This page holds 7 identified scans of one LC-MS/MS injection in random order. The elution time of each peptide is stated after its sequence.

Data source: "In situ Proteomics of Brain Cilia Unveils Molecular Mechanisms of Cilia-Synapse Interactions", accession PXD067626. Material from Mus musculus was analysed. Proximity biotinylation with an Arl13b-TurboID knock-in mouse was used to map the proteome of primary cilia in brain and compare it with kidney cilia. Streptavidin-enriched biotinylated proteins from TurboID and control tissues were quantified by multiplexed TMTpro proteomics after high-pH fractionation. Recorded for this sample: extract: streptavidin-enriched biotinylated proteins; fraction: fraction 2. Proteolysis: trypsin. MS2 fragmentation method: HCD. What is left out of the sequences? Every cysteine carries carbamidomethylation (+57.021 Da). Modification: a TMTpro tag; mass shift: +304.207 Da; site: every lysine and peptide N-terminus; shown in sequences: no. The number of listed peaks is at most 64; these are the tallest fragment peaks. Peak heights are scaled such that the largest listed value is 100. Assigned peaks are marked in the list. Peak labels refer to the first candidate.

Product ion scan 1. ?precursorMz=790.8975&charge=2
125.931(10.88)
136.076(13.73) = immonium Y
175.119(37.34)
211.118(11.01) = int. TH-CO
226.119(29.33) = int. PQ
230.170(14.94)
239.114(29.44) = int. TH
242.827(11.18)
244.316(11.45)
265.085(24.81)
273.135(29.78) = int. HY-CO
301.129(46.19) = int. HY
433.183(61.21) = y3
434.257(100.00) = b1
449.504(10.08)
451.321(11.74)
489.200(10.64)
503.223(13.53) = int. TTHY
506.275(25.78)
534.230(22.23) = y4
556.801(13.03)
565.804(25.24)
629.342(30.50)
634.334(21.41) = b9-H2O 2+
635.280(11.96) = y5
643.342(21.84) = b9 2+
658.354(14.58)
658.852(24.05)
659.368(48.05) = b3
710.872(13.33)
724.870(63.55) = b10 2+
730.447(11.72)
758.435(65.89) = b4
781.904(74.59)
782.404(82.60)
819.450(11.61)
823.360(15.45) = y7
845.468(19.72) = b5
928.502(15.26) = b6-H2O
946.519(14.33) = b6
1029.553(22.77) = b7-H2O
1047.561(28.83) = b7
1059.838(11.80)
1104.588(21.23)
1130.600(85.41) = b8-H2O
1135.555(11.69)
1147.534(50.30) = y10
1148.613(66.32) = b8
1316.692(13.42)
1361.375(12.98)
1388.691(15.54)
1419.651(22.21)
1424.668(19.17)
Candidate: EPQVSTTTHYN
Reliability: very high
Alternatives: nothing close
RT (min): 24.1

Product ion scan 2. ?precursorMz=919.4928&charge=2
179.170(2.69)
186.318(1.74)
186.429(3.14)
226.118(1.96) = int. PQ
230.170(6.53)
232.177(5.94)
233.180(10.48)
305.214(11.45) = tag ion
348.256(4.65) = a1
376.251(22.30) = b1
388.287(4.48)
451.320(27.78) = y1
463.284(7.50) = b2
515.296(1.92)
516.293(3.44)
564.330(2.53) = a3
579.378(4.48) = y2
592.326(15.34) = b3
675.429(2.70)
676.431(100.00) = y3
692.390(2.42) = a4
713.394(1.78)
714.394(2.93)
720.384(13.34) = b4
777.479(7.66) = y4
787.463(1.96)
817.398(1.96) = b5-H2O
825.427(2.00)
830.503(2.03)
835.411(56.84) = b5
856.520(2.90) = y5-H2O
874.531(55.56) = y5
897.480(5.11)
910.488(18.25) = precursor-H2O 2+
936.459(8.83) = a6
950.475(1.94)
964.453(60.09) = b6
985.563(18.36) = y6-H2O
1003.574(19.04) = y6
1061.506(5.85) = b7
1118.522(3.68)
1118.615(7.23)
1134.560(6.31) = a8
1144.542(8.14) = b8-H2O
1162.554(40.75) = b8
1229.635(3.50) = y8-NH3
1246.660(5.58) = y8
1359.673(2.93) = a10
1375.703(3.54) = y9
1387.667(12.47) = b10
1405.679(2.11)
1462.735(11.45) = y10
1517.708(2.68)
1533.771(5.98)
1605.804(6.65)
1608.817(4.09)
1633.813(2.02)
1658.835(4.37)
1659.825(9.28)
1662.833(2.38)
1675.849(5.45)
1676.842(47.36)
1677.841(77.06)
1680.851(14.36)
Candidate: ASEQDEPTPQK
Reliability: very high
Alternatives: nothing close
RT (min): 24.4

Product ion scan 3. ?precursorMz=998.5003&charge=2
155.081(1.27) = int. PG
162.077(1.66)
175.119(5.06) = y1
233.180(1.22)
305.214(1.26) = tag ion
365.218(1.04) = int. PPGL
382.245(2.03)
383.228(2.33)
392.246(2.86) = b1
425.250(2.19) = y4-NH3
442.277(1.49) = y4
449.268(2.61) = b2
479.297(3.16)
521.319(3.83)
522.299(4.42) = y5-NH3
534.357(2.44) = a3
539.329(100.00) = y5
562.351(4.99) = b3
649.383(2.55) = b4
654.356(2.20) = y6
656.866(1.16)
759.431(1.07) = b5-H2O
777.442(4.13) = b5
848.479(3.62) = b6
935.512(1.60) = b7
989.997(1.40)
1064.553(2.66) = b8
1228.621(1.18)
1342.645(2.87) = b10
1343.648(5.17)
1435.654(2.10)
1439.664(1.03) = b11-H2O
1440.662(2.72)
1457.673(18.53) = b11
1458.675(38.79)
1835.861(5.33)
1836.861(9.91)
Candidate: SGISQASEYDDPPGLR
Reliability: very high
Alternatives: nothing close
RT (min): 47.6

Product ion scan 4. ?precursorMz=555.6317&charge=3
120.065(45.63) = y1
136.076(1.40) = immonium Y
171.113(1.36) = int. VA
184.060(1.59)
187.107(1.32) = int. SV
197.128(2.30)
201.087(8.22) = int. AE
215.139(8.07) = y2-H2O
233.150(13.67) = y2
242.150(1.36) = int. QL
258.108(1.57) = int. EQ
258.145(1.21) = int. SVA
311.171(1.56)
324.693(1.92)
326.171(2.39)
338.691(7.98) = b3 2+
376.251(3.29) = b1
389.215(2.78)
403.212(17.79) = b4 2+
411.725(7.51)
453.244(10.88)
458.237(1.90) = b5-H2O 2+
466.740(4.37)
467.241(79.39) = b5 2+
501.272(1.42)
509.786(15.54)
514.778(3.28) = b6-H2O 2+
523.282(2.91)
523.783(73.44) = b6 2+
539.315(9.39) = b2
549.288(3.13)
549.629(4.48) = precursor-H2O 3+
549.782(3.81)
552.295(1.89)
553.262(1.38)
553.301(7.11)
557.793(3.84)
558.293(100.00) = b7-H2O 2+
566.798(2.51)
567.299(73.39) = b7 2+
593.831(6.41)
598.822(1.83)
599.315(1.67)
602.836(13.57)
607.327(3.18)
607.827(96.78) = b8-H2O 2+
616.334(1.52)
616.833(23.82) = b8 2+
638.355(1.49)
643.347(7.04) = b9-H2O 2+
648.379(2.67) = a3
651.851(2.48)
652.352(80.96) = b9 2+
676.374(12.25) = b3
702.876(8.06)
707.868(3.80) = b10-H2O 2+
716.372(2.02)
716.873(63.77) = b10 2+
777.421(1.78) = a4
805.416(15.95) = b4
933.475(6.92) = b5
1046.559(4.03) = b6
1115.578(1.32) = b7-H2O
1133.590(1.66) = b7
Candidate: AYHEQLSVAEIT
Reliability: very high
Alternatives: nothing close
RT (min): 60.2

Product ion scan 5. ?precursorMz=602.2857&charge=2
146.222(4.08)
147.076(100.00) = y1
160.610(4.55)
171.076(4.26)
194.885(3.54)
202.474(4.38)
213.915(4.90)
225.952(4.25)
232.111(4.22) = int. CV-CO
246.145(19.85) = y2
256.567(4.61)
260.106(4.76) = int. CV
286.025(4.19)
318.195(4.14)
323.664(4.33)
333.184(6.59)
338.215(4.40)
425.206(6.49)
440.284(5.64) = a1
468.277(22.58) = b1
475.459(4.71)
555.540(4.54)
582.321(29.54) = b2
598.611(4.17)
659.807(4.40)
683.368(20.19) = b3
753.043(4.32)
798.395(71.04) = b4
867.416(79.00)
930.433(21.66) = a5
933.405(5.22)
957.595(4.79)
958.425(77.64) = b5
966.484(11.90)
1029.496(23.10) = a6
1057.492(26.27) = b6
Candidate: YNTDCVQ
Reliability: very high
Alternatives: nothing close
RT (min): 21.5

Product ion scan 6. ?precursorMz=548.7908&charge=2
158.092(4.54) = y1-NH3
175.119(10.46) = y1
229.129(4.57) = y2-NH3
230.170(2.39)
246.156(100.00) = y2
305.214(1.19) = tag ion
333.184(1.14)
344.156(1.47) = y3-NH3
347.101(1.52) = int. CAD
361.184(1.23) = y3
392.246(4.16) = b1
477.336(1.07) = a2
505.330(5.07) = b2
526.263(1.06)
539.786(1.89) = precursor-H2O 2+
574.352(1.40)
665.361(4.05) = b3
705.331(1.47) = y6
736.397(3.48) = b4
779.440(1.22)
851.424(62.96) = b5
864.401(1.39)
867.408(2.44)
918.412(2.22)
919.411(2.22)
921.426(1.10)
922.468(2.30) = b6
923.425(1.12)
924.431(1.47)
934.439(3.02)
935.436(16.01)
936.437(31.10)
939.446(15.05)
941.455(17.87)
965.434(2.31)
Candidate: SLCADAR
Reliability: very high
Alternatives: nothing close
RT (min): 17.1

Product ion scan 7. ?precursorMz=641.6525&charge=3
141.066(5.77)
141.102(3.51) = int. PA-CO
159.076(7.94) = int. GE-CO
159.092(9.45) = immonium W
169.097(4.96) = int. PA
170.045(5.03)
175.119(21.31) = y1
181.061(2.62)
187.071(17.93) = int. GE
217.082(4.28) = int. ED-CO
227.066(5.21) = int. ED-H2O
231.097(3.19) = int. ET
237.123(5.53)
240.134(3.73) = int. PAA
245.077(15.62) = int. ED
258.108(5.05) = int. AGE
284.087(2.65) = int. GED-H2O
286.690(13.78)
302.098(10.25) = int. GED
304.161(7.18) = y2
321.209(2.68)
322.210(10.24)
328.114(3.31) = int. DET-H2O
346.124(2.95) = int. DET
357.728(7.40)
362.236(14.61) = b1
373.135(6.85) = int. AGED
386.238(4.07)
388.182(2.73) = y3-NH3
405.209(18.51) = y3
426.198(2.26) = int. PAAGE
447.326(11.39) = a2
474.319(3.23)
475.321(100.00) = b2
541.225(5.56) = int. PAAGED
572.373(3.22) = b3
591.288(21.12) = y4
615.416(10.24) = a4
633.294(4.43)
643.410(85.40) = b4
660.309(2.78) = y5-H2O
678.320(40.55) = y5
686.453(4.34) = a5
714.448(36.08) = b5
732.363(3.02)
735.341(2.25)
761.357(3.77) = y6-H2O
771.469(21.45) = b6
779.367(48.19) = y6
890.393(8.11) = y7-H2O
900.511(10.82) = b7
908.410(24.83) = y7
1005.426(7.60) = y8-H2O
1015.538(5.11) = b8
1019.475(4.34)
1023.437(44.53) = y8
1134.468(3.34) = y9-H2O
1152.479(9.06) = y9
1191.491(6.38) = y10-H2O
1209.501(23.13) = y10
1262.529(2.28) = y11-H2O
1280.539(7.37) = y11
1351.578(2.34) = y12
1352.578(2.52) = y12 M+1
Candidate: GLPAAGEDETSWTER
Reliability: very high
Alternatives: nothing close
RT (min): 51.9